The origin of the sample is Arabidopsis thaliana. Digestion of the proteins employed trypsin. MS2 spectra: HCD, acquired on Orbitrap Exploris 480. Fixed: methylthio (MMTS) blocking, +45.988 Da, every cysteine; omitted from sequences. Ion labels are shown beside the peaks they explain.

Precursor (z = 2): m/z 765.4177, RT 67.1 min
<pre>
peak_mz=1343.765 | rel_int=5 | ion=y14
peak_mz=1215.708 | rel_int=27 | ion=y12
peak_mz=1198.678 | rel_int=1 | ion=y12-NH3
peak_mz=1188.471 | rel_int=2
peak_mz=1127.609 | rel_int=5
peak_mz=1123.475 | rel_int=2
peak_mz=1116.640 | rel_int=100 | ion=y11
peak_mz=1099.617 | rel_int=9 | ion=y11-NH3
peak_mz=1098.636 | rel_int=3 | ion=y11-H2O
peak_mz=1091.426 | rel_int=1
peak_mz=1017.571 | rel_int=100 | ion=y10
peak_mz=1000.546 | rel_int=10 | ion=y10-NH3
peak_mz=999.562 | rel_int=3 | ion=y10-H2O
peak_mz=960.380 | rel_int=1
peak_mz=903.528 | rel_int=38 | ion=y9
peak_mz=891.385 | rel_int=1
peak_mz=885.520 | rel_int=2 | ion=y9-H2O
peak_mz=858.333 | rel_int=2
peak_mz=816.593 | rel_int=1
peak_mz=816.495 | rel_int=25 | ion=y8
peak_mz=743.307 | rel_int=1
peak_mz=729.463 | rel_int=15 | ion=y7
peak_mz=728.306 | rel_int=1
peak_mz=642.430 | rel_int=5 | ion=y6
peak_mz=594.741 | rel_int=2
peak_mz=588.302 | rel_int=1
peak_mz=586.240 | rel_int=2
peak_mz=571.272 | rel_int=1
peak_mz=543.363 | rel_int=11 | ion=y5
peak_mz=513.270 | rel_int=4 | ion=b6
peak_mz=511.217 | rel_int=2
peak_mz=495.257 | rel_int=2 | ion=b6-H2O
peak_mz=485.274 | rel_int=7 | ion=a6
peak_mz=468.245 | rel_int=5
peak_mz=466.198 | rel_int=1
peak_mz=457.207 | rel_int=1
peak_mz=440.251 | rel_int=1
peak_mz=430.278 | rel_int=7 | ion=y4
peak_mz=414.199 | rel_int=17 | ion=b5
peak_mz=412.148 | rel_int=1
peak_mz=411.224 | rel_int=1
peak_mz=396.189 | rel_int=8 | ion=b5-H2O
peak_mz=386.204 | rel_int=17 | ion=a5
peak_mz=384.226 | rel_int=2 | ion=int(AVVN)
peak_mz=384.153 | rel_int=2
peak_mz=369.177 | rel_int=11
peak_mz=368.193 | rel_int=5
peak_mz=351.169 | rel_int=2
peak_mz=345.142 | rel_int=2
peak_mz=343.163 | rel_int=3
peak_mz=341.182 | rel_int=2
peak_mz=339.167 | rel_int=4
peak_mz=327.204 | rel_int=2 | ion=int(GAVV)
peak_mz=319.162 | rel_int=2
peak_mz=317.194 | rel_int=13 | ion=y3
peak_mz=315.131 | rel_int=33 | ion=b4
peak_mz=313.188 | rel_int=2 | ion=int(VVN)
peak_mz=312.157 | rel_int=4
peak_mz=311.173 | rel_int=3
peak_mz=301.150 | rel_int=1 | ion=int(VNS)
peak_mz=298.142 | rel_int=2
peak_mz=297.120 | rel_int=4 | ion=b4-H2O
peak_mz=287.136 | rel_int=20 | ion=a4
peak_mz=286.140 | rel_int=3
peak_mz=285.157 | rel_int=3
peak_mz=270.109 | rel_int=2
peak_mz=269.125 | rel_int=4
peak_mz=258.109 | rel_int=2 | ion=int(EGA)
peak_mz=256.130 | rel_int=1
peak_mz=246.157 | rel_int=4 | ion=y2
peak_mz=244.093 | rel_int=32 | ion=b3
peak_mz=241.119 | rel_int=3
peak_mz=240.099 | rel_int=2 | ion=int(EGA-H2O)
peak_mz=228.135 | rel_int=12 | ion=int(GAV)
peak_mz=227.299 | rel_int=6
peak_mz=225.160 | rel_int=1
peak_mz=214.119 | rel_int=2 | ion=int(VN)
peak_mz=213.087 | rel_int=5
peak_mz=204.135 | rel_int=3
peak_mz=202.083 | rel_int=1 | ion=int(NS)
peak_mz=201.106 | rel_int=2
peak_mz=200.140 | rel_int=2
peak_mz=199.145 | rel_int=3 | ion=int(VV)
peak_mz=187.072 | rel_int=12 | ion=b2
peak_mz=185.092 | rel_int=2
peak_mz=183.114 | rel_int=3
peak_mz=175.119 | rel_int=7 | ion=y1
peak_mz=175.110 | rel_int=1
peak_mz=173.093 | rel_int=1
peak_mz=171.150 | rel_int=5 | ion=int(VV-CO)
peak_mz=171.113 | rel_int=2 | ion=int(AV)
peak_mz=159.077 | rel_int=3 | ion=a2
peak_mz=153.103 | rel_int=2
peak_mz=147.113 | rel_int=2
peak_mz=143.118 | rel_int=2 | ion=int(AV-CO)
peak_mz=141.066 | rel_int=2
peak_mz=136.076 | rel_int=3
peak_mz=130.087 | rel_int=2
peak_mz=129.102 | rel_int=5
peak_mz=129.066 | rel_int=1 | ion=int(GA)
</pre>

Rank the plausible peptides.
GEGAVVNSSSVLIAAR
Certainty: 99%
Alternative assignments: none in contention

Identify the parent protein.
Protein SWOLLEN 1 (SWO1, F4JP43), residues 1395 to 1410; it is shared, with other genes numbering 5.

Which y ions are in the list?
y1, y2, y3, y4, y5, y6, y7, y8, y9, y10, y11, y12 and y14.